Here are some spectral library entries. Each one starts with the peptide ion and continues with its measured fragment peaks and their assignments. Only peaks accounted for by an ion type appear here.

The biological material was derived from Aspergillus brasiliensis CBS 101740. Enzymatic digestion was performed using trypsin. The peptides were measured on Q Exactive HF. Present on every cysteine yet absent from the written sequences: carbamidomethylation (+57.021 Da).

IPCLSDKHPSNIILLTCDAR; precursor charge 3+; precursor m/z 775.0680
175.119/0.17 [y1]
183.149/0.22 [a2]
201.123/0.11 [internal-LS]
230.095/0.13 [internal-PC-28]
246.155/0.74 [y2]
258.090/0.40 [internal-PC]
299.132/0.14 [internal-PSN]
371.175/0.28 [b3]
412.218/0.11 [internal-PSNI]
521.211/0.11 [y4]
573.231/0.30 [internal-PCLSD]
622.262/0.50 [y5]
625.303/0.49 [b11^2]
681.844/0.28 [b12^2]
735.339/0.50 [y6]
737.368/0.30 [y19^3]
738.378/0.42 [b13^2]
746.393/0.12 [y13-18^2]
755.406/0.11 [y13^2]
848.426/1.00 [y7]
933.453/0.27 [b8-18]
961.514/0.69 [y8]
977.020/0.19 [y17^2]
1057.021/0.27 [y18^2]
1074.587/0.15 [y9]
1188.631/0.15 [y10]
1275.679/0.15 [y11]
1372.721/0.77 [y12]
Chance of being right: 99%

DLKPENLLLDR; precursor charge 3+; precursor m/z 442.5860
112.086/0.07 [imm. R-17]
158.092/0.12 [y1-17]
175.119/0.83 [y1]
201.122/0.47 [a2]
229.118/0.08 [b2]
273.118/0.11 [y2-17]
290.145/0.17 [y2]
341.143/0.11 [internal-PEN]
357.210/0.11 [b3]
403.229/1.00 [y3]
454.229/0.08 [internal-PENL]
516.311/0.55 [y4]
583.309/0.11 [b5]
629.398/0.12 [y5]
680.330/0.12 [b6-17]
697.351/0.18 [b6]
810.434/0.12 [b7]
Chance of being right: 99%